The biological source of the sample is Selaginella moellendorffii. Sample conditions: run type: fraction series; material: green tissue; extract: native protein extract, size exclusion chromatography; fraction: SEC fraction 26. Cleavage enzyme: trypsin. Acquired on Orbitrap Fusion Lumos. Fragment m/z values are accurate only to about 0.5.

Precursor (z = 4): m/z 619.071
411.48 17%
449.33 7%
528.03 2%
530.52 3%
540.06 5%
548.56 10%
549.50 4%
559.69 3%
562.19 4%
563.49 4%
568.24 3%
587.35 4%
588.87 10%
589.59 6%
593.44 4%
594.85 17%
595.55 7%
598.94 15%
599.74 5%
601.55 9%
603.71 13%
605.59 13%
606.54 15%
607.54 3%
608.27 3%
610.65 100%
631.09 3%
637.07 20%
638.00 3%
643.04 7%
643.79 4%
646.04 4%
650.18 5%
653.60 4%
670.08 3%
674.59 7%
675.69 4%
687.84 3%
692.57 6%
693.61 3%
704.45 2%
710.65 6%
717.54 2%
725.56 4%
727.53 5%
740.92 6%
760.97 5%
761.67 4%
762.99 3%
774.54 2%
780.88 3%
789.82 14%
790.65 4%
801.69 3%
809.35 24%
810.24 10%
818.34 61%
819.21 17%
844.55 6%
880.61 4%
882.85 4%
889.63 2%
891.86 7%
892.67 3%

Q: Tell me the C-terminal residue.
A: Lysine, written K.

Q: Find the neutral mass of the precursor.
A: 2472.255 Da; that is (m/z − 1.00728) times 4.

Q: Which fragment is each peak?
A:
| m/z | ion |
|---|---|
| 601.55 | y6+ |
| 789.82 | y15++ |
| 818.34 | y16++ +G |
| 594.85 | y17+++ +M[Oxidation] |
| 548.56 | b5+ |
| 605.59 | b6+ +G |
| 692.57 | b7+ +S |
| 549.50 | b5+ M+1 |
| 693.61 | b7+ M+1 |

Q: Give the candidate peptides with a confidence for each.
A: HVVLVGSM[Oxidation]GGTNENHPLNLLGNGK (0.99)